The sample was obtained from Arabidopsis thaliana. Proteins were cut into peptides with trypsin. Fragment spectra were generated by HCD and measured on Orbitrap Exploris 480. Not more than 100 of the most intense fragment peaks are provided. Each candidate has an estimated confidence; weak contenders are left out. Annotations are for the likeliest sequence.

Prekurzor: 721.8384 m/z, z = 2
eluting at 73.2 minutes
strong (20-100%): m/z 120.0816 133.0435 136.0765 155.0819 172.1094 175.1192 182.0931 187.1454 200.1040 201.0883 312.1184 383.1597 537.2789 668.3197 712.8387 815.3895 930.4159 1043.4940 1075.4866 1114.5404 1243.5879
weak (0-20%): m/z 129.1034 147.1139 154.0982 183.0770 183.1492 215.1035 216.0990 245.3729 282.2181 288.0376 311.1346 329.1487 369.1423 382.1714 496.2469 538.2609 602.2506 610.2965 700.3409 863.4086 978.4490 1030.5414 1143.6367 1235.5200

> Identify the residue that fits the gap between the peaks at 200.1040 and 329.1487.
The distance between the peaks is 129.0447, which fits the residue mass of glutamate (E), 129.0426.

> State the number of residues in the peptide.
Residues: 13.

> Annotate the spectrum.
[(175.1192, "y1 +R"), (537.2789, "y5"), (668.3197, "y6 +M"), (815.3895, "y7 +F"), (930.4159, "y8 +D"), (1043.4940, "y9 +I"), (1114.5404, "y10 +A"), (1243.5879, "y11 +E"), (200.1040, "b2 +QA"), (329.1487, "b3 +E"), (182.0931, "b2-H2O"), (183.0770, "b2-NH3"), (311.1346, "b3-H2O"), (312.1184, "b3-NH3"), (382.1714, "b4-H2O"), (383.1597, "b4-NH3"), (496.2469, "b5-NH3"), (172.1094, "a2"), (712.8387, "parent-H2O++"), (201.0883, "internal-AE"), (216.0990, "internal-GAS"), (120.0816, "F immonium")]

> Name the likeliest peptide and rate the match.
QAEAIDFMGASFR (confident, 99%)

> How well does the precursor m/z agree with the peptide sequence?
The calculated m/z comes out at 721.8403, for an error of -2.6 ppm.